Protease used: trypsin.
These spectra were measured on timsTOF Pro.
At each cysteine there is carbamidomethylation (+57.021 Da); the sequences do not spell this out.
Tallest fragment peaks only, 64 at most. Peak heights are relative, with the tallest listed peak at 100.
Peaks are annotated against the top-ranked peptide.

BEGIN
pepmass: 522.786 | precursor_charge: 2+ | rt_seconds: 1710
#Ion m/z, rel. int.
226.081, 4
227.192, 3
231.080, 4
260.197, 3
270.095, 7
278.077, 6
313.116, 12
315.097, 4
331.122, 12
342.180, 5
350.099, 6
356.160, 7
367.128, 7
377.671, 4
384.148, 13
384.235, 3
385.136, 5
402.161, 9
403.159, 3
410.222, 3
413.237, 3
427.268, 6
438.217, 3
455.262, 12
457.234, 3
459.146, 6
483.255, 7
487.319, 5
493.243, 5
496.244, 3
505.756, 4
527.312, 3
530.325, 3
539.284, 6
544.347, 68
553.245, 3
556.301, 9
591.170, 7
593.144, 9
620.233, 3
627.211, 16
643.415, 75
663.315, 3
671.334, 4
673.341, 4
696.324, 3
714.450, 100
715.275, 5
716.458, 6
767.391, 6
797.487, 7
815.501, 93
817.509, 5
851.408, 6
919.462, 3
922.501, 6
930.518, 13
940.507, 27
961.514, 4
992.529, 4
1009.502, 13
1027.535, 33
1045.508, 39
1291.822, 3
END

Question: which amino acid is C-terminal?
K (lysine).

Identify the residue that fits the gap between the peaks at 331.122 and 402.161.
It works out to 71.039, which fits alanine (A) (residue mass 71.037).

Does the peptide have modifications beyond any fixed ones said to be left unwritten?
No modifications to list.

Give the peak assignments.
y2	260.197
y4	487.319
y5	544.347
y6	643.415
y7	714.450
y8	815.501
y9	930.518
b3	331.122
b4	402.161
y5-NH3	527.312
y8-H2O	797.487
b3-H2O	313.116
b4-H2O	384.148
b4-NH3	385.136

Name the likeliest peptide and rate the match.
{"NDTAVGNILK": 0.99}

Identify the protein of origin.
Biopolymer transport protein ExbB (SAMN05444388_103446, A0A1M7D231), residues 96 to 105 (shared; other genes: 1).